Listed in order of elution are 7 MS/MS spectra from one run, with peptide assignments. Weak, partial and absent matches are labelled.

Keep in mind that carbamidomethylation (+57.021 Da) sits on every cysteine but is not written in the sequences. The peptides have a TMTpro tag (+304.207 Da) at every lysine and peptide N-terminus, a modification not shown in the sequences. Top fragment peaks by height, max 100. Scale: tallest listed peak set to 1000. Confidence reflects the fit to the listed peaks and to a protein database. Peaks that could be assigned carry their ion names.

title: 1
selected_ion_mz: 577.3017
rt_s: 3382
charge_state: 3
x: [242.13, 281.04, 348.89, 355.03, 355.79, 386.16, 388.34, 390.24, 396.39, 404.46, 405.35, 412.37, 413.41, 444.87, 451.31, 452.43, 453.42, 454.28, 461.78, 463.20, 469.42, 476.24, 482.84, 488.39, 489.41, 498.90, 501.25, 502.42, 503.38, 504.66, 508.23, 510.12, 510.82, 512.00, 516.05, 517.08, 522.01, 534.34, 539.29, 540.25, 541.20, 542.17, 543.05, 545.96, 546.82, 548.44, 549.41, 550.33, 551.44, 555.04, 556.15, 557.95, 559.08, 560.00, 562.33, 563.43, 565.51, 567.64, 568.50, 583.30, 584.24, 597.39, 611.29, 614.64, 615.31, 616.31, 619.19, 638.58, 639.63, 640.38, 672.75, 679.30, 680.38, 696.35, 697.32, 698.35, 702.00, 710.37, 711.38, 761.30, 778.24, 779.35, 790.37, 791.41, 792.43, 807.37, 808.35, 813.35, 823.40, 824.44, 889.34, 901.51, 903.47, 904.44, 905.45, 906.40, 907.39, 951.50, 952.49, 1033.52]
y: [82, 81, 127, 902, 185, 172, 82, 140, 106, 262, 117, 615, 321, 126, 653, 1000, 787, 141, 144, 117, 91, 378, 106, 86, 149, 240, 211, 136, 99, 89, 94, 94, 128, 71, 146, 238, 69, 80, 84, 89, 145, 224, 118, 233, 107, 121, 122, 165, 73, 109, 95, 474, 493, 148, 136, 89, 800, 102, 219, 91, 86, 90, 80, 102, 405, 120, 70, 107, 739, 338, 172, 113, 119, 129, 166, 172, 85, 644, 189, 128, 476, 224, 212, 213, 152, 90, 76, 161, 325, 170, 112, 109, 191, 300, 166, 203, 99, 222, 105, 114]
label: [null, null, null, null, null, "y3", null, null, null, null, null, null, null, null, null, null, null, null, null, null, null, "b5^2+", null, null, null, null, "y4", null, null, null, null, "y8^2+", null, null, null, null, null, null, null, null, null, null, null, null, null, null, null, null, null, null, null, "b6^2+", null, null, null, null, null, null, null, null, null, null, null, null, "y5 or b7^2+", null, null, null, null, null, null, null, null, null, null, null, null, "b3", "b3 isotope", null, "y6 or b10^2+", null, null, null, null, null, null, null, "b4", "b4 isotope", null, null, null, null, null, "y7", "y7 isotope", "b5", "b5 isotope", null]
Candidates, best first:
  EYLLQYNDPNR with an M+1 precursor 0.98
Matched intensity: 20%
Bonds covered: 6 of 10
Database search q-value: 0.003
Organism: Homo sapiens
Observed mass: 1728.883 Da (M+1 peak)
Order not shown by the fragments: E1-L3, P9-R11

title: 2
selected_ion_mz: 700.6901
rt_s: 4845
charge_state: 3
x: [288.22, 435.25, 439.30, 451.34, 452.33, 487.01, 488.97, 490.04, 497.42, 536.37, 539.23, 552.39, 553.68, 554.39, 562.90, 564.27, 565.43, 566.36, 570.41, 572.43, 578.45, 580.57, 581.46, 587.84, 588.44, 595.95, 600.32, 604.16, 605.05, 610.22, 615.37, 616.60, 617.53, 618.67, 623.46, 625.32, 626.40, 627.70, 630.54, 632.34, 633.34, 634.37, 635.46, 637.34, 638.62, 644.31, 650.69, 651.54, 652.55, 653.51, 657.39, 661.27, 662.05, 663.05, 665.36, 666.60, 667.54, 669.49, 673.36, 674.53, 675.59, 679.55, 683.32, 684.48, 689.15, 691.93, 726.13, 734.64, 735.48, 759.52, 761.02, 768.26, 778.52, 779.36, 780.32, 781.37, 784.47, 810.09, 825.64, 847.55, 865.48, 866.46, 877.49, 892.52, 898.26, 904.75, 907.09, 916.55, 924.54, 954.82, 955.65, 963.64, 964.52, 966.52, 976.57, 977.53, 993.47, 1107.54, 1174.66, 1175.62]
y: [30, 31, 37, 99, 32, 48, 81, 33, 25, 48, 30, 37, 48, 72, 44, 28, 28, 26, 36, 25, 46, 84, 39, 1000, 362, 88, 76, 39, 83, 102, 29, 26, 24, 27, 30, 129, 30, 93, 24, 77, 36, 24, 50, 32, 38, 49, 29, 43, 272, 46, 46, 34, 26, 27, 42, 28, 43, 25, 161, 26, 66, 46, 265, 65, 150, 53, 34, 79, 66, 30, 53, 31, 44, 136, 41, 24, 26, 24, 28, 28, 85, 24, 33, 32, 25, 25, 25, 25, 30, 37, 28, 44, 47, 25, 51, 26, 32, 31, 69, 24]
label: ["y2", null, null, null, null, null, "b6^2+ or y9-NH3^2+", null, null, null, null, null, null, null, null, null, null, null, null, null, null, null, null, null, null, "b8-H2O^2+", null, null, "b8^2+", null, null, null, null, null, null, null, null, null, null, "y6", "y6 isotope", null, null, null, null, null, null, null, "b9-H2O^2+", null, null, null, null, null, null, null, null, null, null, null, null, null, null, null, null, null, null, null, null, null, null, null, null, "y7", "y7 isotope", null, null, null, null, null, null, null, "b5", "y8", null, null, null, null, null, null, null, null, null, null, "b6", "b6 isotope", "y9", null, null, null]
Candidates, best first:
  ADLCLVMTIM[Oxidation]N[Deamidated]GGDIR 0.55
Observed mass: 2099.048 Da

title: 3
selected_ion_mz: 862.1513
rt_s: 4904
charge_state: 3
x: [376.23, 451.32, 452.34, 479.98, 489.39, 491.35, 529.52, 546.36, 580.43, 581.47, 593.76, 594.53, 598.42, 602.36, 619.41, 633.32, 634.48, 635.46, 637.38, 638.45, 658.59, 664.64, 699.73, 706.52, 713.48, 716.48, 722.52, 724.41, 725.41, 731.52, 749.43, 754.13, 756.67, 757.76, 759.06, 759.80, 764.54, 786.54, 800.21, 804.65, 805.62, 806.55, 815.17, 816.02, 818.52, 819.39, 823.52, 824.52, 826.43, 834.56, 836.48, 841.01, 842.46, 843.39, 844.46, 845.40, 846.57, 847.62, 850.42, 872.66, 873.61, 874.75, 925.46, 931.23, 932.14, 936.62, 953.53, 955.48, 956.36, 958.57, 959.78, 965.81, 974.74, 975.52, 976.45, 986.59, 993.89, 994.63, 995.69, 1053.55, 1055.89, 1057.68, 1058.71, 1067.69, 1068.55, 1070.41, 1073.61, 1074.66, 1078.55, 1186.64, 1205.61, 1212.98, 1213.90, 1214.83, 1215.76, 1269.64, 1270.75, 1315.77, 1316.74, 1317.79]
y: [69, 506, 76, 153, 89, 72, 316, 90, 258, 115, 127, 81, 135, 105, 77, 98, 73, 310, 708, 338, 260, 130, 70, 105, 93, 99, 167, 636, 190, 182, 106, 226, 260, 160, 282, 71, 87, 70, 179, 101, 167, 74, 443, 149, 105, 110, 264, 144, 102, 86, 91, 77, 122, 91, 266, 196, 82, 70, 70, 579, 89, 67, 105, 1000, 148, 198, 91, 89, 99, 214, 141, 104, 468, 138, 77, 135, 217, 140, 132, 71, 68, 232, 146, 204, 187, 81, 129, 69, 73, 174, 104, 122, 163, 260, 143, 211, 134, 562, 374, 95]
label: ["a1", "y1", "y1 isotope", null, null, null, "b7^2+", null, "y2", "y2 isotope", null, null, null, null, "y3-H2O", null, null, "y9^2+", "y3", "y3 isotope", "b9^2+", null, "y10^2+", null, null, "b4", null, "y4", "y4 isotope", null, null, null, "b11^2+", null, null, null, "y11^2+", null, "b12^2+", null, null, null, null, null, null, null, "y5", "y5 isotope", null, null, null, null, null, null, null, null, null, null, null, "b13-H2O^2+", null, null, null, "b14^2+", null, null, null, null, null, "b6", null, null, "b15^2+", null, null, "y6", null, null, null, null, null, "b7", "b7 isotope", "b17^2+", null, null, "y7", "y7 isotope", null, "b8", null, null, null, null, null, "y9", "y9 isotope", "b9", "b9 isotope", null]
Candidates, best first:
  VVNVEIVEEPVSYVSGEK 0.99
Error: +1.1 ppm
Matched intensity: 54%
Bonds covered: 12 of 17
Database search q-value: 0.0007
Organism: Homo sapiens
Observed mass: 2583.432 Da
Order not shown by the fragments: V1-V4, E5-I6, P10-V11

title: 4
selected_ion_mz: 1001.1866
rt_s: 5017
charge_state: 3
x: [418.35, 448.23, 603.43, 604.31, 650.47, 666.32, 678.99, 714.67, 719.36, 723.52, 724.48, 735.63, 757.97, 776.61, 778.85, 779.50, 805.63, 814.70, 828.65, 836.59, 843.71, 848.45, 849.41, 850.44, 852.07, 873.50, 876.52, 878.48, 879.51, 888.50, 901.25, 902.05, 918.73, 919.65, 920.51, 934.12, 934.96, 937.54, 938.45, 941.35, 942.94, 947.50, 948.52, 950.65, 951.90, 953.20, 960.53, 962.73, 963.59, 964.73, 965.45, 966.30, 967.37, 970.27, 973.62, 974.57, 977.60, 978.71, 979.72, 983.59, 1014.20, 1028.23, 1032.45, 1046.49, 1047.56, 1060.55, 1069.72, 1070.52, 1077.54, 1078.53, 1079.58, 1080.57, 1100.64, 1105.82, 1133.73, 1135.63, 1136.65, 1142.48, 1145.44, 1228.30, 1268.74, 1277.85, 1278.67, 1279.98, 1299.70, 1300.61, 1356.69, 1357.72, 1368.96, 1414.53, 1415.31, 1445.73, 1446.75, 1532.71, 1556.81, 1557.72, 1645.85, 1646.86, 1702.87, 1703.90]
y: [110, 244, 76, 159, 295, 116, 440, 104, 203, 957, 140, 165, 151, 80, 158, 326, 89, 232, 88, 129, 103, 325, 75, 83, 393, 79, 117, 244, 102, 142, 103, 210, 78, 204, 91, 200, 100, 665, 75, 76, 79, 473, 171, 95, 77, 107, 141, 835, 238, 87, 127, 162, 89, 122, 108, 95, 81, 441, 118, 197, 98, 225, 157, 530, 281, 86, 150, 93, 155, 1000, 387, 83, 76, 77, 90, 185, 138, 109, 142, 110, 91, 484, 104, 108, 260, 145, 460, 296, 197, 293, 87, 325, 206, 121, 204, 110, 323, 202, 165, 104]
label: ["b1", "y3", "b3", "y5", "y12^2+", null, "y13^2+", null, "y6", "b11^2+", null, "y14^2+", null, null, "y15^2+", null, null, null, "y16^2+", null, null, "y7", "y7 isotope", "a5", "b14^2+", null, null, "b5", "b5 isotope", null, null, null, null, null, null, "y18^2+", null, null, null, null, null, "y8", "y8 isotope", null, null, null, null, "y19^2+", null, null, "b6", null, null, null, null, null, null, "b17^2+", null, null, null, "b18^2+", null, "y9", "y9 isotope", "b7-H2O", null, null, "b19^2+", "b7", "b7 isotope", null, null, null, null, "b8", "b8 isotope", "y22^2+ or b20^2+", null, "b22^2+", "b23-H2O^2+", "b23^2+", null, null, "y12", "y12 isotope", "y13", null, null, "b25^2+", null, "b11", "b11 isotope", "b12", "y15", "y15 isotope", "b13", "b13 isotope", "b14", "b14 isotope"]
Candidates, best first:
  IGQN[Deamidated]CSIGPNVSLGPGVVVEDGVCIR 0.95
Error: +1.5 ppm
Matched intensity: 65%
Bonds covered: 19 of 25
Organism: Homo sapiens
Observed mass: 3000.538 Da
Order not shown by the fragments: G2-Q3, N4-C5, P9-N10, P15-V17, C24-I25

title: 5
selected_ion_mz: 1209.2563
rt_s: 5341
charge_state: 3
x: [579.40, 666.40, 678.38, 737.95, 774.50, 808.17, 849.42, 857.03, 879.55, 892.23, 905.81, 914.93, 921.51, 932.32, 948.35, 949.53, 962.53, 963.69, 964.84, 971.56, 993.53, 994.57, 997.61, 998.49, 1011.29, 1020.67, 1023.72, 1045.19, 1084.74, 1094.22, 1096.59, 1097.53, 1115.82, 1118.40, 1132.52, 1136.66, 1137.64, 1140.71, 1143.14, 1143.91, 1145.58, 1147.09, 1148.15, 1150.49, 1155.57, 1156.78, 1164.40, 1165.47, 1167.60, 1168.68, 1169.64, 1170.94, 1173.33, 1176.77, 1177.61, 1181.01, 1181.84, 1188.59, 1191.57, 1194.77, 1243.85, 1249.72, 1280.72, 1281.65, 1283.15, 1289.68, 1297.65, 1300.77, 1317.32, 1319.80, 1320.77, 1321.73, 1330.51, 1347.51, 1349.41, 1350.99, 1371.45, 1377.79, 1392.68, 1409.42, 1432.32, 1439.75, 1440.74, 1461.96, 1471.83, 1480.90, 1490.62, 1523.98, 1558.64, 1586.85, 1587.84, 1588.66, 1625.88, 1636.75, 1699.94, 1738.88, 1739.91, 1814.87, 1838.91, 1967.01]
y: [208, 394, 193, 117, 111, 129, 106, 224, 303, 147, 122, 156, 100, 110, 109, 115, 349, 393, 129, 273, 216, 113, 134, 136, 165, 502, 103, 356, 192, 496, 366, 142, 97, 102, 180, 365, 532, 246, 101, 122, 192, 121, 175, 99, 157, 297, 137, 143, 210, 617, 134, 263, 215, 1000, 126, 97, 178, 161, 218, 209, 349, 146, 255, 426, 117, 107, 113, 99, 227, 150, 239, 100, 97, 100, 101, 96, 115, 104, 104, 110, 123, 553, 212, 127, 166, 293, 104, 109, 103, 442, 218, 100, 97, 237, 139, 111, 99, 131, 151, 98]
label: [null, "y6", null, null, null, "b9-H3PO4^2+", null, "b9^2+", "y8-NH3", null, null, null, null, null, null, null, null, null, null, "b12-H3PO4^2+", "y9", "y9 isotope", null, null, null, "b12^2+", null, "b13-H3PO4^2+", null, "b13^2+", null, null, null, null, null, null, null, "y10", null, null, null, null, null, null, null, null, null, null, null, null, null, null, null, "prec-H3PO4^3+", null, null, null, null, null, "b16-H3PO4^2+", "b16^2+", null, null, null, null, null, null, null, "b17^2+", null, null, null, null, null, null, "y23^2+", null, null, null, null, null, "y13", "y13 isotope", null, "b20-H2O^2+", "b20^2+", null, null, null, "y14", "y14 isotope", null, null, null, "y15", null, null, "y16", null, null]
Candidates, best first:
  KTSFDQDS[Phospho]DVDIFPSDFPTEPPSLPR 0.40
  KTS[Phospho]FDQDSDVDIFPSDFPTEPPSLPR 0.30
  KT[Phospho]SFDQDSDVDIFPSDFPTEPPSLPR 0.15
Organism: Homo sapiens
Observed mass: 3624.747 Da

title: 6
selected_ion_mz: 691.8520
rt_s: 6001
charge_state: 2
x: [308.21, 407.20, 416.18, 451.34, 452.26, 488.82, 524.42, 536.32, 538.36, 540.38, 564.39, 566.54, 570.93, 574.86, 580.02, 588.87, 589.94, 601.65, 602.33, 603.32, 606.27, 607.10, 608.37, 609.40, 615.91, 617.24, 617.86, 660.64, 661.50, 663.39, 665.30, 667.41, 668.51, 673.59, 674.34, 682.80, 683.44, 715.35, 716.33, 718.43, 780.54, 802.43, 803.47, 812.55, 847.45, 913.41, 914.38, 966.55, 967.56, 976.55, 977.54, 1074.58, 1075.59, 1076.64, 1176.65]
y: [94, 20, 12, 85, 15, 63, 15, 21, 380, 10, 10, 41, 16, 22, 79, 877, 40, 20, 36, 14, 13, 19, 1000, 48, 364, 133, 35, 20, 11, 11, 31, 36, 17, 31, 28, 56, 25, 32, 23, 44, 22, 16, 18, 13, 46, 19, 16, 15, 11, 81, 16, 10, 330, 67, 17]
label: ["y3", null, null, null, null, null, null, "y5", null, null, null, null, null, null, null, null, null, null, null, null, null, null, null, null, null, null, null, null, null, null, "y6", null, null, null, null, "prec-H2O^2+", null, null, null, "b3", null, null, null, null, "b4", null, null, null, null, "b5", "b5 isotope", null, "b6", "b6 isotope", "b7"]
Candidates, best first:
  NWIEEVTGM 0.85
Error: +1.6 ppm
Matched intensity: 18%
Bonds covered: 5 of 8
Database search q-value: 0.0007
Organism: Homo sapiens
Observed mass: 1381.689 Da
Specificity: one end was not made by the enzyme
Order not shown by the fragments: N1-I3, G8-M9

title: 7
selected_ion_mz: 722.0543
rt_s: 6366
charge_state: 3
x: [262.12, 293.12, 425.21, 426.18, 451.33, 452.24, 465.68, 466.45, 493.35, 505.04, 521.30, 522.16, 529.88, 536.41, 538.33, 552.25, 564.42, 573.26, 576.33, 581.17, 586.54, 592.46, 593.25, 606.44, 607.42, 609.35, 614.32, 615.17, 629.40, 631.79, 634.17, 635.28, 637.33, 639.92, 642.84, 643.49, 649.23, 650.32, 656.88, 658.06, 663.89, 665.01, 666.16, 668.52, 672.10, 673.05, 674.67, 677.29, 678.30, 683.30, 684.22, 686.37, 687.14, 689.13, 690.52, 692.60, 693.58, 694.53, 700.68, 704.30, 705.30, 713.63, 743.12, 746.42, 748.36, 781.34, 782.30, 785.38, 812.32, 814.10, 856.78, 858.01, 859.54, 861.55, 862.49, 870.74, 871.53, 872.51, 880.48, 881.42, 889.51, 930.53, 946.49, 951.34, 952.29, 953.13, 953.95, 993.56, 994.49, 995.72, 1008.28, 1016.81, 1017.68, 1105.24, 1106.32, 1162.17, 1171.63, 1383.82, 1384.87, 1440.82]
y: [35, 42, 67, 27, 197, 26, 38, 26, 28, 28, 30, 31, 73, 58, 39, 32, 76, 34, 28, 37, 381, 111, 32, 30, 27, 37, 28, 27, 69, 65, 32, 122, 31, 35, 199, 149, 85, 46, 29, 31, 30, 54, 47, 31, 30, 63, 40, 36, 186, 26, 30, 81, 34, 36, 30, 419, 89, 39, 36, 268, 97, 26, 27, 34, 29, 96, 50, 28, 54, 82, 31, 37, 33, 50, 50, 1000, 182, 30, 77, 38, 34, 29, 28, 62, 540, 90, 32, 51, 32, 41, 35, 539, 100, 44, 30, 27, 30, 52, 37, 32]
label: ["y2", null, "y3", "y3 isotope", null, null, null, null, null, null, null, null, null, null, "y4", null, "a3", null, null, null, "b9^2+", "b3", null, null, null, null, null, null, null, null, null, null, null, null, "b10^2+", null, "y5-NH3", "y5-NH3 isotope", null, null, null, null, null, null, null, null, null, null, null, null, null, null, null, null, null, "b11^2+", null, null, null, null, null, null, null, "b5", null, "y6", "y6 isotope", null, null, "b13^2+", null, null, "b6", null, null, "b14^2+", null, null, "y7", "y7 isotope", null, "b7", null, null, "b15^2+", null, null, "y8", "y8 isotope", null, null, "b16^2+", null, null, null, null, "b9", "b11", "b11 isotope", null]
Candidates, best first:
  ASEPGLAQLLVDQIYEN 0.90
Error: +1.2 ppm
Matched intensity: 52%
Bonds covered: 11 of 16
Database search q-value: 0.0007
Organism: Homo sapiens
Observed mass: 2163.141 Da
Specificity: one end was not made by the enzyme
Order not shown by the fragments: A1-E3, P4-G5, Q8-L9, D12-Q13

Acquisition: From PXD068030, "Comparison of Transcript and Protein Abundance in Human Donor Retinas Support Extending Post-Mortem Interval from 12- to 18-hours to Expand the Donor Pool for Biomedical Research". Sample origin: Homo sapiens. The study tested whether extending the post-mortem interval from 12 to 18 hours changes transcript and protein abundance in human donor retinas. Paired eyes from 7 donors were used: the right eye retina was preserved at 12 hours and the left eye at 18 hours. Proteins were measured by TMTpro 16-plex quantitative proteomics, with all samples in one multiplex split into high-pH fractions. Experimental condition: material: retina (macular punch inferior to fovea); mixed in multiplex: post-mortem interval 12 h and 18 h, 7 donors; fraction: high pH fraction 23% acetonitrile. Cleavage enzyme: trypsin. Fragmentation by CID; spectra measured on Orbitrap Eclipse. Fragments were measured at unit resolution, so match them within 0.5 m/z.